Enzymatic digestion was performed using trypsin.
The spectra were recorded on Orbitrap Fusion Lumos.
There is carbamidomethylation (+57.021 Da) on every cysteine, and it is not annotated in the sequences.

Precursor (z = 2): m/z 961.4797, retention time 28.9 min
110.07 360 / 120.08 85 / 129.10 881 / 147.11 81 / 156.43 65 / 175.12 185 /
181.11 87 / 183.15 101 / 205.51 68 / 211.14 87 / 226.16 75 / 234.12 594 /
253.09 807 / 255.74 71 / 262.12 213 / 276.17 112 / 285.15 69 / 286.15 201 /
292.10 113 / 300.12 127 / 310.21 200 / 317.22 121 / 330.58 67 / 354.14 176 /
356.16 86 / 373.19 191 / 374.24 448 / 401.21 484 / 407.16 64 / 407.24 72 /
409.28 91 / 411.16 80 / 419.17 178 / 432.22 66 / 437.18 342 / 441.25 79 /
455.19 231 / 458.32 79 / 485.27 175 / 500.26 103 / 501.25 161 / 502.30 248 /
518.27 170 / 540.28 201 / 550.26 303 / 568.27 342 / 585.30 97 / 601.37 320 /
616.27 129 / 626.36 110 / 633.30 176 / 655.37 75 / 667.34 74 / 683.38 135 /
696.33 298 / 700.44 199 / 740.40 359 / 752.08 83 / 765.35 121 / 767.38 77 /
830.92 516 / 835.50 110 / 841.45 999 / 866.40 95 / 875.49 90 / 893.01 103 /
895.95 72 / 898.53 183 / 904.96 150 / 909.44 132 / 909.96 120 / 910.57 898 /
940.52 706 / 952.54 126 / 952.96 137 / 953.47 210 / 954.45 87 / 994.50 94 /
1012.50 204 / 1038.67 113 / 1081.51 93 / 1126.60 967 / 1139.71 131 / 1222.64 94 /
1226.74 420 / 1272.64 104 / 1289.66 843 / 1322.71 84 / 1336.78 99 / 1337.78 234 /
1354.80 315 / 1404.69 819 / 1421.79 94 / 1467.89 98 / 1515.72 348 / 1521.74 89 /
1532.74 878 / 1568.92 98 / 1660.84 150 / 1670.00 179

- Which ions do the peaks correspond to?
  175.12: y1 +R
401.21: y3 +PE
626.36: y5 +PK
683.38: y6 +G
740.40: y7 +G
841.45: y8 +T
940.52: y9 +V
1126.60: y10 +W
1289.66: y11 +Y
1404.69: y12 +D
1532.74: y13 +Q
1660.84: y14 +K
830.92: y14^2
262.12: b2 +NF
518.27: b4 +KQ
633.30: b5 +D
1081.51: b8 +YWV
1521.74: b13
1272.64: y11-NH3
1515.72: y13-NH3
895.95: y15-NH3^2
373.19: b3-NH3
500.26: b4-H2O
501.25: b4-NH3
616.27: b5-NH3
234.12: a2
952.96: prec-NH3^2
226.16: int. PK
276.17: int. FK
286.15: int. WV
407.16: int. QDY
550.26: int. YWVT
120.08: F immonium

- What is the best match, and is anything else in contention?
  NFKQDYWVTGGPKPER
Conf.: very high, 99%

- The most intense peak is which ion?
  m/z 841.45 = y8; the last 8 residues (TGGPKPER), charge 1+.

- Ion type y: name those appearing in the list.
  y1, y3, y5, y6, y7, y8, y9, y10, y11, y12, y13 and y14.